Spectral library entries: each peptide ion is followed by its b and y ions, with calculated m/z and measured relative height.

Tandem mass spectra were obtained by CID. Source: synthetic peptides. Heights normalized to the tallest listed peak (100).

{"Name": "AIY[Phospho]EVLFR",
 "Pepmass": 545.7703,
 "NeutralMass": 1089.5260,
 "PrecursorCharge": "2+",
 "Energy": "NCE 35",
 "mz": [175.119, 185.128, 322.187, 428.158, 435.271, 453.710, 510.252, 534.340, 557.201, 656.269, 663.382, 769.353, 906.412, 916.422],
 "i": [5, 8, 32, 16, 36, 1, 19, 13, 11, 19, 18, 12, 100, 6],
 "label": ["y(1)+", "b(2)+", "y(2)+", "b(3)+", "y(3)+", "y(6)++", "y(7)++", "y(4)+", "b(4)+", "b(5)+", "y(5)+", "b(6)+", "y(6)+", "b(7)+"]}

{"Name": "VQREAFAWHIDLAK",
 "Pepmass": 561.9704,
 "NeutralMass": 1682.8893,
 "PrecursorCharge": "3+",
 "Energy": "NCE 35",
 "mz": [218.150, 331.234, 348.706, 366.195, 384.235, 401.714, 441.745, 446.261, 477.264, 494.754, 513.278, 550.798, 563.283, 584.315, 586.317, 619.825, 650.838, 677.339, 696.404, 728.888, 731.383, 733.881, 769.399, 792.918, 802.421, 882.483, 953.520, 988.500],
 "i": [4, 26, 19, 5, 3, 2, 15, 12, 9, 6, 8, 19, 1, 6, 4, 15, 2, 100, 41, 19, 11, 40, 63, 4, 36, 11, 4, 27],
 "label": ["y(2)+", "y(3)+", "y(6)++", "b(6)++", "b(3)+", "b(7)++", "y(7)++", "y(4)+", "y(8)++", "b(8)++", "b(4)+", "y(9)++", "b(9)++", "b(5)+", "y(10)++", "b(10)++", "y(11)++", "b(11)++", "y(6)+", "y(12)++", "b(6)+", "b(12)++", "b(13)++", "y(13)++", "b(7)+", "y(7)+", "y(8)+", "b(8)+"]}

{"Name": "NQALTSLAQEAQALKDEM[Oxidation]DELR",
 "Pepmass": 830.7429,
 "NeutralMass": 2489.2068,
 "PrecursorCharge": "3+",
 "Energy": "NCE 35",
 "mz": [243.109, 314.146, 417.246, 427.230, 526.240, 528.278, 618.300, 682.330, 717.848, 728.394, 782.370, 784.426, 799.431, 808.351, 846.399, 881.917, 923.378, 938.459, 981.975, 1032.499, 1037.491, 1051.472, 1056.532, 1089.041, 1124.560, 1127.569],
 "i": [4, 10, 2, 5, 5, 3, 3, 4, 3, 2, 5, 1, 5, 4, 8, 34, 2, 16, 39, 89, 1, 2, 2, 56, 100, 1],
 "label": ["b(2)+", "b(3)+", "y(3)+", "b(4)+", "y(8)++", "b(5)+", "y(10)++", "y(11)++", "y(12)++", "b(7)+", "y(13)++", "b(15)++", "b(8)+", "y(6)+", "y(14)++", "y(15)++", "y(7)+", "y(16)++", "y(17)++", "y(18)++", "b(19)++", "y(8)+", "b(10)+", "y(19)++", "y(20)++", "b(11)+"]}

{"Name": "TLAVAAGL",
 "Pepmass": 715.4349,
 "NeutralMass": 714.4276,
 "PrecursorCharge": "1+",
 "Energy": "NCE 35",
 "mz": [215.139, 260.160, 286.176, 331.198, 385.245, 430.266, 456.282, 501.303, 527.319, 584.340, 614.387],
 "i": [2, 2, 11, 10, 18, 19, 45, 17, 100, 67, 1],
 "label": ["b(2)+", "y(3)+", "b(3)+", "y(4)+", "b(4)+", "y(5)+", "b(5)+", "y(6)+", "b(6)+", "b(7)+", "y(7)+"]}